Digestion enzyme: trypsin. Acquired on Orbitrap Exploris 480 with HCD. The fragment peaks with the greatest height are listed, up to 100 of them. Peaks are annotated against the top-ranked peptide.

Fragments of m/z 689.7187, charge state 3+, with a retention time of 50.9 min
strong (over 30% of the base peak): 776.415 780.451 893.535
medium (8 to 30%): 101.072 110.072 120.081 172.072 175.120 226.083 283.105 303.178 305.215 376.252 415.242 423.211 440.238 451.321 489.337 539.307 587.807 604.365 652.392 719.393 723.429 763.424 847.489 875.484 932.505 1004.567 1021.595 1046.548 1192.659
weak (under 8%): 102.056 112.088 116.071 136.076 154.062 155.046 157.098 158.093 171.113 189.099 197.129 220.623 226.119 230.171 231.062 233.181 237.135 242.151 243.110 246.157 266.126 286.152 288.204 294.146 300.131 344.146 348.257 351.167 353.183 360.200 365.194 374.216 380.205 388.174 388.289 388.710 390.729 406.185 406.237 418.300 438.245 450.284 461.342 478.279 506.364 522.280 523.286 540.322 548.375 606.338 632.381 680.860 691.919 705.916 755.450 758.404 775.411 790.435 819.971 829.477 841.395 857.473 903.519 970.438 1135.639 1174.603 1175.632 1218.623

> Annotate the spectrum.
Q immonium	101.072
H immonium	110.072
R-NH3 immonium	112.088
int. GV	157.098
y1-NH3	158.093
int. LG	171.113
int. GN	172.072
y1	175.120
y3²⁺	220.623
int. DD	231.062
int. VH	237.135
int. QL	242.151
int. NQ	243.110
int. HQ	266.126
y2-NH3	286.152
int. GNQ	300.131
y2	303.178
whole tag	305.215
int. LDD	344.146
a1	348.257
int. VHQ	365.194
b1	376.252
y7²⁺	390.729
y3-NH3	423.211
y3	440.238
a2	461.342
int. LVHQ	478.279
b2	489.337
y4-NH3	522.280
y4	539.307
b3	604.365
y5	652.392
b4	719.393
y6	723.429
b5-H2O	758.404
y7-NH3	763.424
b5	776.415
y7	780.451
a6	847.489
b6-H2O	857.473
b6	875.484
y8	893.535
b7	932.505
y9-NH3	1004.567
y9	1021.595
b8	1046.548
y10	1135.639
b9	1174.603
y11-NH3	1175.632
y11	1192.659

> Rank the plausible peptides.
[TMTpro]-ALDDGVGNQLGALVHQR
Match probability: 0.99
Next best: none

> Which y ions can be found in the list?
y1, y2, y3, y4, y5, y6, y7, y8, y9, y10 and y11.

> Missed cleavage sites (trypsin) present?
Zero missed sites.

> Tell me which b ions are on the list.
b1, b2, b3, b4, b5, b6, b7, b8 and b9.